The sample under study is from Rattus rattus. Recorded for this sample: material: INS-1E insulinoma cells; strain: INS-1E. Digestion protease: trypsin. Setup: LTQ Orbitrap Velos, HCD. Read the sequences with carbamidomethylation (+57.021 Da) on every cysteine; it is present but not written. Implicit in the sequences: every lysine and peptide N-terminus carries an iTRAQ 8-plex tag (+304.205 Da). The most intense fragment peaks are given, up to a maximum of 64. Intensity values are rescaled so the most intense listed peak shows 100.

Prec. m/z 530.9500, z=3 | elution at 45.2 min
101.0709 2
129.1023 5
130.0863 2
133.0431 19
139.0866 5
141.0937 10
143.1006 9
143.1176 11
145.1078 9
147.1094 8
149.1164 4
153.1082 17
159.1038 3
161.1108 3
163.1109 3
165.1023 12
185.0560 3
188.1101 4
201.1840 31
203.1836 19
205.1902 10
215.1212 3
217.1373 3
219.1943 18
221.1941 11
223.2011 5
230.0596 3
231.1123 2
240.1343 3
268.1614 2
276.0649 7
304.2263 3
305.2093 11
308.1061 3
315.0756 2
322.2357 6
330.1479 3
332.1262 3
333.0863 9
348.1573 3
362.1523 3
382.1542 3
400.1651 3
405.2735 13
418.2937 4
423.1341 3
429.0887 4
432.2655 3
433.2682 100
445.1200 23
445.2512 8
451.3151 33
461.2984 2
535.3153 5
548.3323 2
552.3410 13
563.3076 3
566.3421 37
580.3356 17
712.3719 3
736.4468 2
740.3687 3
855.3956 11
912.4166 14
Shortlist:
  QFCDGIDK (secure, 99%)
Cleavages seen: 7 of 7 | Observed mass: 1589.828 Da
Marked peaks: 101.0709: Q immonium; 133.0431: C(cam) immonium; 276.0649: internal CD; 305.2093: intact tag; 308.1061: internal FC; 333.0863: internal CDG; 405.2735: a1; 423.1341: internal FCD; 433.2682: b1; 451.3151: y1; 548.3323: y2-H2O; 552.3410: a2; 563.3076: b2-NH3; 566.3421: y2; 580.3356: b2; 712.3719: a3; 736.4468: y4; 740.3687: b3; 855.3956: b4; 912.4166: b5